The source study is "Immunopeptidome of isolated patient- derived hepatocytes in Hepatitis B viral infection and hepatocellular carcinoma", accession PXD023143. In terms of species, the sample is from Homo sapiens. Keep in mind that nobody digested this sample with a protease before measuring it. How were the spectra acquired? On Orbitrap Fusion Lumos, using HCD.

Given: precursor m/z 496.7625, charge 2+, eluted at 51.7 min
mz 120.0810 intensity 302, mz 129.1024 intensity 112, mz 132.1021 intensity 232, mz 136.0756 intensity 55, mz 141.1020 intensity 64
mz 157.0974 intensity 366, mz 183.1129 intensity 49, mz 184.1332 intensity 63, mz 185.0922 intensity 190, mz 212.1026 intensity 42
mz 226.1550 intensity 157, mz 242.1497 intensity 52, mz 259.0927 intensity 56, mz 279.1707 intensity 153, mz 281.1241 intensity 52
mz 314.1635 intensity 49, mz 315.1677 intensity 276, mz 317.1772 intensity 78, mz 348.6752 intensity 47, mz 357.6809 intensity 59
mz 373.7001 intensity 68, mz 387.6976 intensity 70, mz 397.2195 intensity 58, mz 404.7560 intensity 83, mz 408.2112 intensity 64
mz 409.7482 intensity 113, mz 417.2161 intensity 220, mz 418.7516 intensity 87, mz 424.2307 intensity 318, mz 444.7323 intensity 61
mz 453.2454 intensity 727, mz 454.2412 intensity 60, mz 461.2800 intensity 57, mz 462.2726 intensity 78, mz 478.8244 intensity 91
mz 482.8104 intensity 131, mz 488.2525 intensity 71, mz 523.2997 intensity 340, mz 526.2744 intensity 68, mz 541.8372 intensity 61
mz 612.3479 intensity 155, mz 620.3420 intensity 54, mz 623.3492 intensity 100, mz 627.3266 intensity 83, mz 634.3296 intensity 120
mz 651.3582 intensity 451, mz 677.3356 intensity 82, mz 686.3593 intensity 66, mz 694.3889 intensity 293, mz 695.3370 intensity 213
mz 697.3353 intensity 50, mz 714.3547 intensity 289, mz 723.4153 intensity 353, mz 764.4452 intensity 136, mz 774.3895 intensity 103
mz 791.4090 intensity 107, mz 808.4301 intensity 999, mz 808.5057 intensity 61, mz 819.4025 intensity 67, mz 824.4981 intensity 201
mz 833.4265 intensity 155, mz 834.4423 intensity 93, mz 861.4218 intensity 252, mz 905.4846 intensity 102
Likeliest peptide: SPNARTSFL - confident
PTMs: none; Formula: C43H69N13O14; Precursor error: +1.8 ppm; Backbone bonds with an ion: 8 of 8; From protein: Protein bicaudal C homolog 1 (BICC1, Q9H694); Organism: Homo sapiens; Measured neutral mass: 991.510 Da
Annotation:
mz 120.0810 intensity 302 imm(F), mz 129.1024 intensity 112 ?, mz 132.1021 intensity 232 y1, mz 136.0756 intensity 55 ?, mz 141.1020 intensity 64 ?
mz 157.0974 intensity 366 a2, mz 183.1129 intensity 49 ?, mz 184.1332 intensity 63 ?, mz 185.0922 intensity 190 b2, mz 212.1026 intensity 42 PN internal
mz 226.1550 intensity 157 ?, mz 242.1497 intensity 52 ?, mz 259.0927 intensity 56 ?, mz 279.1707 intensity 153 y2, mz 281.1241 intensity 52 b3-H2O
mz 314.1635 intensity 49 b6 2+, mz 315.1677 intensity 276 ?, mz 317.1772 intensity 78 ?, mz 348.6752 intensity 47 b7-H2O 2+, mz 357.6809 intensity 59 b7 2+
mz 373.7001 intensity 68 ?, mz 387.6976 intensity 70 ?, mz 397.2195 intensity 58 ?, mz 404.7560 intensity 83 ?, mz 408.2112 intensity 64 ?
mz 409.7482 intensity 113 ?, mz 417.2161 intensity 220 ?, mz 418.7516 intensity 87 ?, mz 424.2307 intensity 318 ?, mz 444.7323 intensity 61 y8-NH3 2+
mz 453.2454 intensity 727 y8 2+, mz 454.2412 intensity 60 ?, mz 461.2800 intensity 57 ?, mz 462.2726 intensity 78 ?, mz 478.8244 intensity 91 ?
mz 482.8104 intensity 131 ?, mz 488.2525 intensity 71 precursor-NH3 2+, mz 523.2997 intensity 340 ?, mz 526.2744 intensity 68 b5, mz 541.8372 intensity 61 ?
mz 612.3479 intensity 155 ?, mz 620.3420 intensity 54 ?, mz 623.3492 intensity 100 y5, mz 627.3266 intensity 83 b6, mz 634.3296 intensity 120 ?
mz 651.3582 intensity 451 ?, mz 677.3356 intensity 82 ?, mz 686.3593 intensity 66 a7, mz 694.3889 intensity 293 y6, mz 695.3370 intensity 213 ?
mz 697.3353 intensity 50 ?, mz 714.3547 intensity 289 b7, mz 723.4153 intensity 353 ?, mz 764.4452 intensity 136 ?, mz 774.3895 intensity 103 ?
mz 791.4090 intensity 107 y7-NH3, mz 808.4301 intensity 999 y7, mz 808.5057 intensity 61 ?, mz 819.4025 intensity 67 ?, mz 824.4981 intensity 201 ?
mz 833.4265 intensity 155 a8, mz 834.4423 intensity 93 ?, mz 861.4218 intensity 252 b8, mz 905.4846 intensity 102 y8